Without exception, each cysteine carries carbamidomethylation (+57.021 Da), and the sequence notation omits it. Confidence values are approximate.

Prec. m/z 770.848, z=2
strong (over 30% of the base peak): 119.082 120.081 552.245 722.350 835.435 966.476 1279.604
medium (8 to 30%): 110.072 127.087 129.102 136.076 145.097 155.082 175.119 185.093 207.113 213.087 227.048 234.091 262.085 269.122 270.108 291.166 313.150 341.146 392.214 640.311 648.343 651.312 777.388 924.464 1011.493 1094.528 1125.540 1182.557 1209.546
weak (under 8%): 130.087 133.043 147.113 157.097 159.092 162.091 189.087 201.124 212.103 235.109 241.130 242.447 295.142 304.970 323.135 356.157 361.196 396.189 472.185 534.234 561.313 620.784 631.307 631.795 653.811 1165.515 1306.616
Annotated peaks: 175.12 y1 +R, 361.20 y2 +W, 561.31 y4 +SI, 648.34 y5 +S, 777.39 y6 +E, 924.46 y7 +F, 1011.49 y8 +S, 1125.54 y9 +N, 1182.56 y10 +G, 1279.60 y11 +P, 640.31 y11^2+, 262.09 b2 +TC, 1165.52 y10-NH3, 631.31 y11-H2O^2+, 631.80 y11-NH3^2+, 234.09 a2, 269.12 PGN internal, 356.16 PGNS internal, 120.08 immonium F, 133.04 immonium C(cam), 159.09 immonium W
Best hit: TCPGNSFESSIWR
Est. probability: 99%
Modifications: only the fixed ones
Elemental formula: C66H97N19O22S
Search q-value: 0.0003
Protein's organism: Dreissena polymorpha
Order not shown by the fragments: T1-C2, S10-I11

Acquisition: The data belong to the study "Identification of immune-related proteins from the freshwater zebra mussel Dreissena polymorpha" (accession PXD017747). In terms of species, the sample is from Dreissena polymorpha. Cleaved with trypsin. The instrument was Q Exactive HF.